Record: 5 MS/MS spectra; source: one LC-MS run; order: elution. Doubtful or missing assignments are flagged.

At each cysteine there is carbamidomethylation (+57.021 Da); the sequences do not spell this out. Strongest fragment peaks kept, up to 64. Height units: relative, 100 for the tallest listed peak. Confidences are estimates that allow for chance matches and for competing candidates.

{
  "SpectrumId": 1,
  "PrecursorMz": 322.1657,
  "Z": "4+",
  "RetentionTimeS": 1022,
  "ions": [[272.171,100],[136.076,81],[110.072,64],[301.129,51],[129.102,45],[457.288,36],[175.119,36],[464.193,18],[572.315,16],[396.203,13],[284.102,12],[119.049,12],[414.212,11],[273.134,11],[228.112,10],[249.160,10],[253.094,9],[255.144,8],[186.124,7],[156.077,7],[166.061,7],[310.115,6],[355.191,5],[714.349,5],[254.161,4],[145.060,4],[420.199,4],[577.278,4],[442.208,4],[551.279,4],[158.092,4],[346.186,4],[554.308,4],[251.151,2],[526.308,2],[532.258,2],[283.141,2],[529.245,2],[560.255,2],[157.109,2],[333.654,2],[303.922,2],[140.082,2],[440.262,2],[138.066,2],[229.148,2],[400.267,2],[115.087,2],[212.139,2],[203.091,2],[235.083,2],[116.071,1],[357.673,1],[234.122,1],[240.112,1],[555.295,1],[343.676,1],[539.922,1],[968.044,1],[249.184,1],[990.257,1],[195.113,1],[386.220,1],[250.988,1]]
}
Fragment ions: y1 at 175.119; y2 at 272.171; y3 at 400.267; y4 at 457.288; y4(2+) at 229.148; y5 at 572.315; y6(2+) at 355.191; b2 at 301.129; b3 at 464.193; b4 at 577.278; b5(2+) at 357.673; y1-18 at 157.109; y1-17 at 158.092; y2-18 at 254.161; y2-17 at 255.144; y4-17 at 440.262; a2 at 273.134; internal GK at 186.124; internal IH at 251.151; internal HN[+0.9840] at 253.094; internal HN[+0.9840]G at 310.115; internal HYI at 414.212; H immonium at 110.072; Y immonium at 136.076
Possible sequences: {"YHYIHN[+0.9840]GKPR": "99%"}
Chemical formula: C59H84N18O15
Calculated mass: 1284.6364 Da
Mass error: -2.1 ppm
Intensity explained: 72%
Precursor neutral mass: 1284.634 Da
Stretches of unproven order: Y1-H2

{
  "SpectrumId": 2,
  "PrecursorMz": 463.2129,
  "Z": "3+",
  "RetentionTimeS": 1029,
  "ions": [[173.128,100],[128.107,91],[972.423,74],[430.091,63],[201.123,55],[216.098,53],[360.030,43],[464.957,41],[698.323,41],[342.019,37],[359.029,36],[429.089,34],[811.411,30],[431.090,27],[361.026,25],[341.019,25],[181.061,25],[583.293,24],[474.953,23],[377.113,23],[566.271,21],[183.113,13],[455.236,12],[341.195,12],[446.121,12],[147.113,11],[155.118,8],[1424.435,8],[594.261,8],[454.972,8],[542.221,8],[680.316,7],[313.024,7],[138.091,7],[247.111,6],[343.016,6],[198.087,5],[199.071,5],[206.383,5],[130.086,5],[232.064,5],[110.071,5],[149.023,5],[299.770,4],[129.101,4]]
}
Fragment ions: y1 at 147.113; y3 at 341.195; y4 at 455.236; y5 at 583.293; y6 at 698.323; y7 at 811.411; y10(2+) at 594.261; b2 at 201.123; y1-18 at 129.101; y1-17 at 130.086; y5-17 at 566.271; y6-18 at 680.316; b2-18 at 183.113; a2 at 173.128; internal SQ[+0.9840]C at 377.113; H immonium at 110.071
Possible sequences: {"VTSQ[+0.9840]CLDQNGHK": "99%"}
Chemical formula: C55H90N18O22S
Calculated mass: 1386.6198 Da
Mass error: -2.1 ppm
Intensity explained: 35%
Precursor neutral mass: 1386.617 Da
Stretches of unproven order: V1-T2, S3-C5, G10-H11

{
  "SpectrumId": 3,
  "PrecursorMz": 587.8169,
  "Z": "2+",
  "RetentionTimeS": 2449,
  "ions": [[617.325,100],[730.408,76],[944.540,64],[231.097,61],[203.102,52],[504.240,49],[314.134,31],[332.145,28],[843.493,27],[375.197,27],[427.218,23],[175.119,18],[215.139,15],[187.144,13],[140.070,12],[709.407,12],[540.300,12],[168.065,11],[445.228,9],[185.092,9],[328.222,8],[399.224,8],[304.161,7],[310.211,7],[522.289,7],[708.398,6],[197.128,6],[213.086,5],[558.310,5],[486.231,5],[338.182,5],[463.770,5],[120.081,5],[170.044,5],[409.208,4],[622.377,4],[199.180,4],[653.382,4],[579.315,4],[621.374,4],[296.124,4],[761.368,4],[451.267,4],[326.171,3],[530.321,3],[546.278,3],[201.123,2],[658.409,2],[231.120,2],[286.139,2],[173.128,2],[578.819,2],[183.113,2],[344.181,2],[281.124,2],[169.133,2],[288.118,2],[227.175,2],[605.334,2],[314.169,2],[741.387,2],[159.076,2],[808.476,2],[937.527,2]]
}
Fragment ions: y1 at 175.119; y2 at 304.161; y3 at 375.197; y4 at 504.240; y5 at 617.325; y6 at 730.408; y7 at 843.493; y8 at 944.540; b2 at 231.097; b3 at 332.145; b4 at 445.228; b5 at 558.310; y4-18 at 486.231; y8-18(2+) at 463.770; b2-18 at 213.086; b3-18 at 314.134; b4-18 at 427.218; b5-18 at 540.300; b6-18 at 653.382; a2 at 203.102; a5 at 530.321; prec-18(2+) at 578.819; internal TL-28 at 187.144; internal TL-18 at 197.128; internal LL-28 at 199.180; internal TL at 215.139; internal LL at 227.175; internal TLL-18 at 310.211; internal LQ[+0.9840]A at 314.169; internal ETL-18 at 326.171; internal TLL at 328.222; internal ETL at 344.181
Possible sequences: {"TETLLLQ[+0.9840]AER": "99%"}
Chemical formula: C50H87N13O19
Calculated mass: 1173.6241 Da
Mass error: -4.1 ppm
Intensity explained: 83%
Precursor neutral mass: 1173.619 Da
Stretches of unproven order: T1-E2

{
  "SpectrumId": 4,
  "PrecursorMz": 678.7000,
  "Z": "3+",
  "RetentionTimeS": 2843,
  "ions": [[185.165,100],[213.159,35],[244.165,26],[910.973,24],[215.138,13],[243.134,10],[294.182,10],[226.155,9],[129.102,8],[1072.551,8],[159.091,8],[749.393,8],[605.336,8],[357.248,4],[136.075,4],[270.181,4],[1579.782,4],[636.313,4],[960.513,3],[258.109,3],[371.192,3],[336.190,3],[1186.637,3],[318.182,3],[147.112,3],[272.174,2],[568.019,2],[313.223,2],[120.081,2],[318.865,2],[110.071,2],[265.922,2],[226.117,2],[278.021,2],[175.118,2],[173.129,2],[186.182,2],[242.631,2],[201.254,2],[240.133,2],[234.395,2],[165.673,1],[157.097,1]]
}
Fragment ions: y1 at 147.112; y2 at 244.165; y3 at 357.248; y8 at 1072.551; y15(2+) at 910.973; y16(2+) at 960.513; b2 at 213.159; b3 at 270.181; y1-18 at 129.102; y2-18 at 226.155; a2 at 185.165; internal VG at 157.097; internal IT at 215.138; internal EI at 243.134; internal GAE at 258.109; internal EIQ at 371.192; H immonium at 110.071; Y immonium at 136.075; W immonium at 159.091
Possible sequences: {"IVGAEIQHITYQHWLPK via the M+1 peak": "90%"}
Chemical formula: C96H145N25O24
Calculated mass: 2032.0894 Da
Intensity explained: 79%
Precursor neutral mass: 2033.078 Da (M+1 peak)
Stretches of unproven order: A4-I9, T10-W14

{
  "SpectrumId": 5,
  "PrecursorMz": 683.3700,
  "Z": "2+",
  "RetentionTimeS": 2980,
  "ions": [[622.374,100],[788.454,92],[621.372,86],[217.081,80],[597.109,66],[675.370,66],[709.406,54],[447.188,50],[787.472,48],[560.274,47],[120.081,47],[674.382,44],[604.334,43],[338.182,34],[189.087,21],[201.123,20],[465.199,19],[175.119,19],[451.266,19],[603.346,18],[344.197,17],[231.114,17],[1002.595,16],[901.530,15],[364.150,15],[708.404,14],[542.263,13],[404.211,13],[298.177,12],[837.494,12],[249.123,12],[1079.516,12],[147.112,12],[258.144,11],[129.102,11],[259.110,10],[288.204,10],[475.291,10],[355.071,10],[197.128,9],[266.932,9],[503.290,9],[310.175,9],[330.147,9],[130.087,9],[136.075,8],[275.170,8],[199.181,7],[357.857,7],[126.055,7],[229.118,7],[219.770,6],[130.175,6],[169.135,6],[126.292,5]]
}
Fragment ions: y1 at 147.112; y2 at 275.170; y3 at 404.211; y4 at 503.290; y5 at 604.334; y6 at 675.370; y6(2+) at 338.182; y7 at 788.454; y8 at 901.530; y8(2+) at 451.266; y9 at 1002.595; b2 at 217.081; b3 at 364.150; b4 at 465.199; y1-18 at 129.102; y1-17 at 130.087; y2-17 at 258.144; b4-18 at 447.188; b5-18 at 560.274; a2 at 189.087; internal TV at 201.123; internal VQ[+0.9840] at 229.118; internal FT-18 at 231.114; internal FT at 249.123; internal FTIL at 475.291; F immonium at 120.081
Possible sequences: {"SEFTILATVQ[+0.9840]QK": "75%", "SEFTILATVQQ[+0.9840]K": "15%"}
Precursor neutral mass: 1364.725 Da

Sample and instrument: Organism(s): Homo sapiens. Proteins were subjected to digestion with trypsin. Method used for fragmentation: HCD.